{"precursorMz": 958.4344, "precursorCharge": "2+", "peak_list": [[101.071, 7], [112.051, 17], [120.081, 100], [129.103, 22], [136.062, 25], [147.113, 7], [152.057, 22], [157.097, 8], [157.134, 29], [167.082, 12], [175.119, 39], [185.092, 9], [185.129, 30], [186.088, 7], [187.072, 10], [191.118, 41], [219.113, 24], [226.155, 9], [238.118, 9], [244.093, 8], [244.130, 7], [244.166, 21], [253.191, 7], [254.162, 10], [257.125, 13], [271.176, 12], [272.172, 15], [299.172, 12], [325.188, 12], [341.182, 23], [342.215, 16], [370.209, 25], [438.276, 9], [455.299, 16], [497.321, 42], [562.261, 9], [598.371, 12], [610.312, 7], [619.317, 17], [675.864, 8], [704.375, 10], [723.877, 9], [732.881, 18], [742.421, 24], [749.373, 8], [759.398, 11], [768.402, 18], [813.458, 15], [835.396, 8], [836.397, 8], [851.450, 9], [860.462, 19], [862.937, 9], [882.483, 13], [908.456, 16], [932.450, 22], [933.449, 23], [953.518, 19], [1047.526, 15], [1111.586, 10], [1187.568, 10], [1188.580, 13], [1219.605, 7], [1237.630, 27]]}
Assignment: ALAGGLGS(ph)GTAS(ph)AGSTPRPK (0.90); alternatively ALAGGLGSGT(ph)AS(ph)AGSTPRPK (0.05)
Mods: phosphorylation on S8 and phosphorylation on S12 | Formula: C73H128N24O32P2 | Theoretical neutral mass: 1914.8602 Da | Mass error: -3.1 ppm | Matched intensity: 30% | Backbone bonds with an ion: 8 of 19
Peak assignments (top candidate): 147.11: y1, 244.17: y2, 497.32: y4, 598.37: y5, 742.42: y7, 813.46: y8, 185.13: b2, 370.21: b5, 129.10: y1-H2O, 226.16: y2-H2O, 882.48: y9-H3PO4, 953.52: y10-H3PO4, 1111.59: y12-H3PO4, 836.40: b19-H3PO4 2+, 157.13: a2, 342.22: a5, 186.09: internal-AGG, 299.17: internal-LAGG

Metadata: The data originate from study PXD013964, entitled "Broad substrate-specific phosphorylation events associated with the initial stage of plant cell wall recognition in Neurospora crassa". The sample was taken from Neurospora crassa. The measurements were made on Q Exactive.